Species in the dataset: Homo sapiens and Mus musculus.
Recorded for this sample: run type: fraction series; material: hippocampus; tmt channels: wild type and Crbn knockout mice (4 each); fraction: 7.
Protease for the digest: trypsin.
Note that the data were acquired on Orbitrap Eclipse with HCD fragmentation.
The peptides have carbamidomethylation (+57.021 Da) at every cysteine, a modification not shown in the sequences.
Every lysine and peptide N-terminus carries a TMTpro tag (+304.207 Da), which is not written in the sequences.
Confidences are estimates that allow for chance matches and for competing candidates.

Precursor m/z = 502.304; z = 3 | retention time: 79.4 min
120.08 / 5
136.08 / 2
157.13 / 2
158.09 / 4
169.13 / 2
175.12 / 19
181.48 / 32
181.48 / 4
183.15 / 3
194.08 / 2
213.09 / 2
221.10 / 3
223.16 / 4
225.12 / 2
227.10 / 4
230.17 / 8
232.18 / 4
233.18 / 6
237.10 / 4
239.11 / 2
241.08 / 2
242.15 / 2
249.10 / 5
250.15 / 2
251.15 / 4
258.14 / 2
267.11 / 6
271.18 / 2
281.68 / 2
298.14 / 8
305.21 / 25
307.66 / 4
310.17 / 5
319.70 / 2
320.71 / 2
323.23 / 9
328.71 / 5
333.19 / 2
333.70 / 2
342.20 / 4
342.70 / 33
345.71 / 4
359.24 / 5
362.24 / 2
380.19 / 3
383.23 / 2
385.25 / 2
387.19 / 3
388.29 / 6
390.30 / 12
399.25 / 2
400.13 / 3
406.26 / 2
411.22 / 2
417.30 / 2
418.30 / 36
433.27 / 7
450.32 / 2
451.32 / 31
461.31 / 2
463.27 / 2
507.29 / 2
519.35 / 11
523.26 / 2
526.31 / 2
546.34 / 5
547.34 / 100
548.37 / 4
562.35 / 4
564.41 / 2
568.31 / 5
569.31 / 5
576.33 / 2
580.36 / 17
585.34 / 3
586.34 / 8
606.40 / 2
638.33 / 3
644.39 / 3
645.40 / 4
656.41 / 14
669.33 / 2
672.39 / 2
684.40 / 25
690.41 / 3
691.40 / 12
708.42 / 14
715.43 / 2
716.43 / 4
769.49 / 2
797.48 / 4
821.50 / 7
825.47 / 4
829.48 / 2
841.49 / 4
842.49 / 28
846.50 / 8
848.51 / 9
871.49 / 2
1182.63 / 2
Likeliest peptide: LEHLQEK (confidence 90%); or IEHLQEK (confidence 5%)
These differ only by I and L, which have the same mass.
Mods: only the fixed ones; Theoretical neutral mass: 1503.8906 Da; Cleavages seen: 6 of 6; Stretches of unproven order: none
Fragment assignments (best match): 451.32: y1+ +K; 580.36: y2+ +E; 708.42: y3+ +Q; 821.50: y4+ +L; 418.30: b1+ +L; 547.34: b2+ +E; 684.40: b3+ +H; 342.70: b3++; 797.48: b4+ +L; 399.25: b4++; 463.27: b5++ +Q; 562.35: y2-H2O+; 281.68: y2-H2O++; 690.41: y3-H2O+; 691.40: y3-NH3+; 345.71: y3-H2O++; 333.70: b3-H2O++; 390.30: a1+; 519.35: a2+; 656.41: a3+; 769.49: a4+; 223.16: HL-CO internal; 242.15: LQ internal; 249.10: EH-H2O internal; 251.15: HL internal; 267.11: EH internal; 380.19: EHL internal; 305.21: whole tag